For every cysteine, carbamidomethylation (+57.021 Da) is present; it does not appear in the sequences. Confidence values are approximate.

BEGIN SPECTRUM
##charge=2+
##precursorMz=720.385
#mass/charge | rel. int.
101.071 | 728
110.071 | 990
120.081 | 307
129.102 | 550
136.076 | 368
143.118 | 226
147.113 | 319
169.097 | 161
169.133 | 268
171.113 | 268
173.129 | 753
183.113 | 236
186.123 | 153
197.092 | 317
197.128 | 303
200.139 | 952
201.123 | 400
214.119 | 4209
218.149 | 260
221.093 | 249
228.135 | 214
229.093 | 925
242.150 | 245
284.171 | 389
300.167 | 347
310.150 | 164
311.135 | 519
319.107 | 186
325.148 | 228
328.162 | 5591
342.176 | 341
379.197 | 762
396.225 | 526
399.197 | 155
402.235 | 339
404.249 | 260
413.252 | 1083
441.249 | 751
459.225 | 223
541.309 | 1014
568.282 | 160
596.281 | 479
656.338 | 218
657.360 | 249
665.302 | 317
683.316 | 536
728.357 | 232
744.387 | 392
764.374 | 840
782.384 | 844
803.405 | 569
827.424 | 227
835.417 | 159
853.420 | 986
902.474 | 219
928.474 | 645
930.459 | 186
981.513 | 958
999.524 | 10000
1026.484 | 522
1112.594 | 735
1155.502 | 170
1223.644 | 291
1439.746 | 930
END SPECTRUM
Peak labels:
110.071: immonium H
120.081: immonium F
129.102: y1-18
143.118: int(VA-28)
147.113: y1
169.133: int(PV-28)
171.113: int(VA)
186.123: a2
197.092: b2-17
197.128: int(PV)
200.139: y2-18
201.123: y2-17
214.119: b2
218.149: y2
228.135: int(NI)
229.093: int(NN)
300.167: a3
310.150: b3-18
311.135: b3-17
328.162: b3
342.176: int(NNI)
404.249: y4
413.252: a4
441.249: b4
459.225: int(PVFD)
541.309: y5
596.281: int(PVFDH)
656.338: y6
683.316: int(PVFDHS)
803.405: y7
902.474: y8
981.513: y9-18
999.524: y9
First choice: VNNIPVFDHSVAK
Confidence: 0.99
Mods: none
Formula: C65H102N18O19
Matched intensity: 72%
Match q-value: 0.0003
Precursor neutral mass: 1438.755 Da

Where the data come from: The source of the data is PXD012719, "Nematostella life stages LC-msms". Species: Nematostella vectensis. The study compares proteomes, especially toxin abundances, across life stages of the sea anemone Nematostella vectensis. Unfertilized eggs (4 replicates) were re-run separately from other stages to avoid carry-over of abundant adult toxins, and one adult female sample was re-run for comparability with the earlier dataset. Proteins were cut into peptides with trypsin. For these measurements the instrument was Q Exactive. Processing: isotope clusters collapsed and converted to charge 1; other peaks left as measured.